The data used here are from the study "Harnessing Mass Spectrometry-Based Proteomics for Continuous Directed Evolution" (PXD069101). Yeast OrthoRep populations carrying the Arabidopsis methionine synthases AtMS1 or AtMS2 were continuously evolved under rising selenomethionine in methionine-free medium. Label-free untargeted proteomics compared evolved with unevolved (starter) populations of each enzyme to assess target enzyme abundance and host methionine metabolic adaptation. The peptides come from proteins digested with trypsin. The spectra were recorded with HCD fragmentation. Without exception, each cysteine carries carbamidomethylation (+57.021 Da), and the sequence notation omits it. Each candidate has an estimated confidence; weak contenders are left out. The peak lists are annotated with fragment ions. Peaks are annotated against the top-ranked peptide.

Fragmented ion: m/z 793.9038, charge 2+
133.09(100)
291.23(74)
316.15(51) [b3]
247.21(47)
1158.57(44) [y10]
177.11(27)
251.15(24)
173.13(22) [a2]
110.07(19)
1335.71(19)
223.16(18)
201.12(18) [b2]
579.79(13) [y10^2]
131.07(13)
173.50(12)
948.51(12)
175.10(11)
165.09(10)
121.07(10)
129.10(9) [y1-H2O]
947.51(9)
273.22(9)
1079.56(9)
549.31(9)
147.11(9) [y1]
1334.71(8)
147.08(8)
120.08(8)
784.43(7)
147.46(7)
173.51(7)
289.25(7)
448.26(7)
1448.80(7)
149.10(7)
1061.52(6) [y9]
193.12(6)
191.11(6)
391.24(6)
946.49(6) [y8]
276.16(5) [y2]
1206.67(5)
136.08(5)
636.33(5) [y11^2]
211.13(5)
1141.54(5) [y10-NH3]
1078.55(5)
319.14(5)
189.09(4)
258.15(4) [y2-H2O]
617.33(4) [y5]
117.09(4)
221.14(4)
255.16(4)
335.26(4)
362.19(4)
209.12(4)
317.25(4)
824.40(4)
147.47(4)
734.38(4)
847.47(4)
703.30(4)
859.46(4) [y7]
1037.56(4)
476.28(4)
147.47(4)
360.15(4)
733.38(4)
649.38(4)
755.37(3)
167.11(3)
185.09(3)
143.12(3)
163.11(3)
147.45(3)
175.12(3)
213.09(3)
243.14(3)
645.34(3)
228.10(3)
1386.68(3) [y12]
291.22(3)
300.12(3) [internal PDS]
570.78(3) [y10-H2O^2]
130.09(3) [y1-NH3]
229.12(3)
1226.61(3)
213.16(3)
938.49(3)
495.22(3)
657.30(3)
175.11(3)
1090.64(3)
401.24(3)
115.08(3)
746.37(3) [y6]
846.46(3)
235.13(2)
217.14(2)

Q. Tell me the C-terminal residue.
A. K, that is, lysine.

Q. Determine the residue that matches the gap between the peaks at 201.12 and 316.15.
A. The observed gap, 115.03, agrees with the residue mass of aspartate (D), 115.03.

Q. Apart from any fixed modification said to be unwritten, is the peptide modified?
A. No, none to report.

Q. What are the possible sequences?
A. SIDLPDSLENVQEK - almost certain, 99%